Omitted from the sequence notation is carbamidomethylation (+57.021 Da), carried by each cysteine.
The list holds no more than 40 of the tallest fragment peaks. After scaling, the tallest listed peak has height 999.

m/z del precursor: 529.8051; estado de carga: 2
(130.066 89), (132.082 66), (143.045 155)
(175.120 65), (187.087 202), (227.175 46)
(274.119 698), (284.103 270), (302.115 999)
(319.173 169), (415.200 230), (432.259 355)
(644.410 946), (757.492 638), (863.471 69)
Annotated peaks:
y1+ 175.120
LL internal 227.175
a2+ 274.119
b2-H2O+ 284.103
b2+ 302.115
y3+ 319.173
b3+ 415.200
y4+ 432.259
y6+ 644.410
y7+ 757.492
Leading candidate: DWLLVLSGR (secure, 99%)
Modifications: none | Chemical formula: C49H79N13O13 | Calculated monoisotopic mass: 1057.5920 Da | Precursor mass error: +3.4 ppm | Explained intensity: 88% | Bonds covered: 5 of 8 | Species: Brucella abortus | Precursor neutral mass: 1057.596 Da | Residues the ladder does not order: D1-W2, L4-V5, S7-G8

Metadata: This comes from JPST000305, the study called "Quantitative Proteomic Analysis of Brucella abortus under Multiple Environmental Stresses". The sample derives from Brucella abortus. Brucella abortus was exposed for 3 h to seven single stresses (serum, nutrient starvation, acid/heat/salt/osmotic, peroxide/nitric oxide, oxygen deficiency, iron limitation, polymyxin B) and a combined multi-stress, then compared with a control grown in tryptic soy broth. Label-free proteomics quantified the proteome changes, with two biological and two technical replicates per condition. The sample: strain: 104-M; material: cells. enzyme=trypsin. Run on Q Exactive.